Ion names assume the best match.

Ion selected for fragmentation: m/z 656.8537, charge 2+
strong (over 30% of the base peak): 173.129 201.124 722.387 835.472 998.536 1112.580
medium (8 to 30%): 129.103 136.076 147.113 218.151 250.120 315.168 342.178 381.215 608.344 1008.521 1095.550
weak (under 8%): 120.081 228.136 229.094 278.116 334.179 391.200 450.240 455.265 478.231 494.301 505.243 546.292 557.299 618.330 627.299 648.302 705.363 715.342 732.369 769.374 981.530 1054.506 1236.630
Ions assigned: {"147.113": "y1 +K", "218.151": "y2 +A", "381.215": "y3 +Y", "494.301": "y4 +I", "608.344": "y5 +N", "722.387": "y6 +N", "835.472": "y7 +L", "998.536": "y8 +Y", "1112.580": "y9 +N", "201.124": "b2 +SL", "315.168": "b3 +N", "478.231": "b4 +Y", "705.363": "b6 +LN", "1095.550": "b9 +NIY", "129.103": "y1-H2O", "173.129": "a2", "450.240": "a4", "228.136": "int. LN", "229.094": "int. NN", "250.120": "int. NY-CO", "278.116": "int. NY", "342.178": "int. LNN", "391.200": "int. LNY", "455.265": "int. LNNI", "505.243": "int. NYLN", "136.076": "imm Y"}
Best candidate: SLNYLNNIYAK
Estimated confidence: 99%
Molecular formula: C60H93N15O18
Theoretical neutral mass: 1311.6823 Da
Mass error: +8.0 ppm
Intensity explained: 88%
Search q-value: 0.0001
Residues the ladder does not order: S1-L2

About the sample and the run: The sample derives from Desulfofundulus sp. TPOSR. Sample details: strain: TPOSR (DSM 110707); genome: GCF_011393055.1; material: cells; treatment: lactate (20 mM) as electron donor; time: mid-exponential phase. Digested with trypsin. Recorded with HCD fragmentation (instrument: Orbitrap Exploris 480).